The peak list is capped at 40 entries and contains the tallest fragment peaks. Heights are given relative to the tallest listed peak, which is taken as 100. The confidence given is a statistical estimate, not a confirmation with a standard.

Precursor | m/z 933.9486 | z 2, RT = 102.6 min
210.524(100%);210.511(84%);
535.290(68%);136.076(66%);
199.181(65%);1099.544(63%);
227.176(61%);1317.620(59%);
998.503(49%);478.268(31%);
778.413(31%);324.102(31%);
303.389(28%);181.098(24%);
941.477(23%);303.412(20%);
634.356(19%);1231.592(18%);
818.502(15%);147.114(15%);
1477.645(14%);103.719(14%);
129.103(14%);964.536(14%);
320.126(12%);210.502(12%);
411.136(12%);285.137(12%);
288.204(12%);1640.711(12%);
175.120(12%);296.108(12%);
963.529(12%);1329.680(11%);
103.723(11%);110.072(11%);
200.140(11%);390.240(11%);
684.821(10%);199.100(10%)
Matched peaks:
  129.103 y1-H2O
  136.076 immonium Y
  147.114 y1
  199.181 a2
  200.140 y2-H2O
  227.176 b2
  296.108 YC[+57.0215]-CO internal
  320.126 SMT internal
  324.102 YC[+57.0215] internal
  390.240 b3
  411.136 YC[+57.0215]S internal
  478.268 y4
  535.290 y5
  634.356 y6
  778.413 y8
  941.477 y9
  998.503 y10
  1099.544 y11
  1317.620 y13
  1477.645 y14
  1640.711 y15
Proposed peptide: LIYC[+57.0215]SMTGYGSVGPYAK (confidence 99%)
Elemental formula: C84H127N19O25S2 | Theoretical neutral mass: 1865.8692 Da | Precursor mass error: +7.2 ppm | Share of listed intensity explained: 61% | Cleavages seen: 11 of 16 | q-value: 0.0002 | Organism: Drosophila melanogaster | Neutral mass: 1865.883 Da | Residues whose order the peaks leave open: S5-M6, G10-S11, P14-A16

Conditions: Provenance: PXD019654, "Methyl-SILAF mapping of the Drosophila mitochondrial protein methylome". Derived from Drosophila melanogaster. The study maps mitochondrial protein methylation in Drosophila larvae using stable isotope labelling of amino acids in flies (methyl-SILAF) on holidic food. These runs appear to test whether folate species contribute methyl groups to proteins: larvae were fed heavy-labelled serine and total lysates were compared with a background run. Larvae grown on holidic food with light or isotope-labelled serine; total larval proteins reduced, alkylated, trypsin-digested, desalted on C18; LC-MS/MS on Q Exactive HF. Protein digestion was performed with trypsin. Fragmentation was done with HCD.